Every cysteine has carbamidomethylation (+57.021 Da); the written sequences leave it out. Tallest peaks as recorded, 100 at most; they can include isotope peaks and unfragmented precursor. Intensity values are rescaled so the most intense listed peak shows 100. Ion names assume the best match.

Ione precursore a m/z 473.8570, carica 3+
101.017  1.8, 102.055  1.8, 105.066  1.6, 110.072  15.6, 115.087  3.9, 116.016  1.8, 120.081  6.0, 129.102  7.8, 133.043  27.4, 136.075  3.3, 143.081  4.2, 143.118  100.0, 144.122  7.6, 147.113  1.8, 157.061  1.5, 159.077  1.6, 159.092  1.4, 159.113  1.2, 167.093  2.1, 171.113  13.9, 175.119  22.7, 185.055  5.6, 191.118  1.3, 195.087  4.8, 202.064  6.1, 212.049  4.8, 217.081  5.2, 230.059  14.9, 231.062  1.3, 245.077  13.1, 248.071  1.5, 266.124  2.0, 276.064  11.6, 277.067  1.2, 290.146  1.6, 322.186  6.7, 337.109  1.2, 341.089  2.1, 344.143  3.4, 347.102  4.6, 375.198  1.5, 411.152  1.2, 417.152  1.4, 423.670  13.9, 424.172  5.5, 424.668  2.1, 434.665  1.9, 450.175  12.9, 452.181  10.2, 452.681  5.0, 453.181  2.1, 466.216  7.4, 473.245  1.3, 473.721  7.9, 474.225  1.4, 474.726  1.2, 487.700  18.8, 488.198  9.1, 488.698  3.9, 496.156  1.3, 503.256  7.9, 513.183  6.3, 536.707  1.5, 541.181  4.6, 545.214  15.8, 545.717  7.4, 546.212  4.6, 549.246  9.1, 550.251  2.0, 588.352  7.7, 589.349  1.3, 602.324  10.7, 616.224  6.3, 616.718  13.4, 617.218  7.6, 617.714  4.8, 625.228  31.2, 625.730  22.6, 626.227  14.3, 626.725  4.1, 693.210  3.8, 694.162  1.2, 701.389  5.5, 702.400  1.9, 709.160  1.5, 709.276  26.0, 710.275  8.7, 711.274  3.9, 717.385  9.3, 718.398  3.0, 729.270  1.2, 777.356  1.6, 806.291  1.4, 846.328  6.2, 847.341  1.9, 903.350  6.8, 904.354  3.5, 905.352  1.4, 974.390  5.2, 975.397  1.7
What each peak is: 175.119 -> y1 +R, 290.146 -> y2 +D, 450.175 -> y3 +C, 549.246 -> y4 +V, 709.276 -> y5 +C, 846.328 -> y6 +H, 423.670 -> y6++, 903.350 -> y7 +G, 452.181 -> y7++, 974.390 -> y8 +A, 487.700 -> y8++, 545.214 -> y9++ +D, 625.228 -> y10++ +C, 417.152 -> y10+++, 171.113 -> b2 +GI, 217.081 -> y3-NH3++, 266.124 -> y4-H2O++, 536.707 -> y9-NH3++, 616.224 -> y10-H2O++, 616.718 -> y10-NH3++, 143.118 -> a2, 167.093 -> int GH-CO, 195.087 -> int GH, 248.071 -> int CD-CO, 276.064 -> int CD, 347.102 -> int CDA, 110.072 -> H immonium, 133.043 -> C(cam) immonium, 144.122 -> a2 iso1, 277.067 -> int CD iso1, 424.172 -> y6++ iso1, 452.681 -> y7++ iso1, 453.181 -> y7++ iso2, 488.198 -> y8++ iso1, 488.698 -> y8++ iso2, 545.717 -> y9++ iso1, 550.251 -> y4 iso1, 617.218 -> y10-NH3++ iso1, 617.714 -> y10-NH3++ iso2, 625.730 -> y10++ iso1, 626.227 -> y10++ iso2, 626.725 -> y10++ iso3, 710.275 -> y5 iso1, 711.274 -> y5 iso2, 904.354 -> y7 iso1, 905.352 -> y7 iso2, 975.397 -> y8 iso1
Peptide candidates:
* GICDAGHCVCDR (high)
Chemical formula: C53H86N20O20S3
Calculated mass: 1418.5489 Da
Backbone bonds with an ion: 10 of 11
Observed mass: 1418.549 Da

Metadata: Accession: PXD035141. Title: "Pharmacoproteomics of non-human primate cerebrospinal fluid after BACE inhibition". The analysed material came from Macaca mulatta. Experimental condition: material: cerebrospinal fluid. Enzymatic digestion was performed using trypsin. The measurements used Q Exactive as the mass spectrometer and HCD for fragmentation.